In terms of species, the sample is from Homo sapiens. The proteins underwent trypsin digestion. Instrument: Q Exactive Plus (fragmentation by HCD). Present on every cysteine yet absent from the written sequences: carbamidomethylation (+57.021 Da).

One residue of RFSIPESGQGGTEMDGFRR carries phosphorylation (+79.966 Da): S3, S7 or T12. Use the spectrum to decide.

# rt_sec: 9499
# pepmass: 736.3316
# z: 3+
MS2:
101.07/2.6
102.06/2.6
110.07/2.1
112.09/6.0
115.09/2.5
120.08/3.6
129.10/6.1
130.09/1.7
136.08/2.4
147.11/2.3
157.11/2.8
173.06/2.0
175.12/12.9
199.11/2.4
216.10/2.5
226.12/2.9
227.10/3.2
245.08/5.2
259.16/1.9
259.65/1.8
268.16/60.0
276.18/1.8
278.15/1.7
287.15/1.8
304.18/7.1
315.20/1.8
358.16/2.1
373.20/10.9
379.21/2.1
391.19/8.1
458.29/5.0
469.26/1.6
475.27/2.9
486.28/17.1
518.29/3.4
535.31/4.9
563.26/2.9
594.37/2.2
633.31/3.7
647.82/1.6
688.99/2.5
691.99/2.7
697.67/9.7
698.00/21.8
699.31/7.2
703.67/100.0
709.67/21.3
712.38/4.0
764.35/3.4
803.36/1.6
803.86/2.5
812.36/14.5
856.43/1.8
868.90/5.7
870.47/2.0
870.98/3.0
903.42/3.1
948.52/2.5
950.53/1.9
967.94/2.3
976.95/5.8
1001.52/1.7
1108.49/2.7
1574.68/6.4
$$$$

The site of modification is S3; the peptide is RFS[Phospho]IPESGQGGTEMDGFRR. Compatible with y13²⁺ at 699.31, y15²⁺ at 812.36 and y16²⁺ at 868.90: S3. Not compatible: S7. The fragment evidence, y13²⁺ at 699.31, y15²⁺ at 812.36 and y16²⁺ at 868.90, agrees with S3 but not with T12.

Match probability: 99%
Ion assignments:
  101.07 immonium Q
  102.06 immonium E
  112.09 immonium R-NH3
  120.08 immonium F
  157.11 y1-H2O
  173.06 internal DG
  175.12 y1
  199.11 internal PE-CO
  216.10 internal GGT
  227.10 internal PE
  259.65 y4-NH3²⁺
  268.16 y4²⁺
  276.18 a2
  287.15 b2-NH3
  304.18 b2
  373.20 b3-H3PO4
  391.19 y6²⁺
  486.28 b4-H3PO4
  518.29 y4-NH3
  535.31 y4
  563.26 y10²⁺
  633.31 y5-NH3
  699.31 y13²⁺
  703.67 prec-H3PO4³⁺
  712.38 b6-H3PO4
  764.35 y6-NH3
  803.36 y15-H2O²⁺
  803.86 y15-NH3²⁺
  812.36 y15²⁺
  856.43 b8-H3PO4
  868.90 y16²⁺
  903.42 y17-H3PO4²⁺
  967.94 b18-H3PO4²⁺
  976.95 y18-H3PO4²⁺
  1108.49 y10-NH3
  1574.68 b15-H3PO4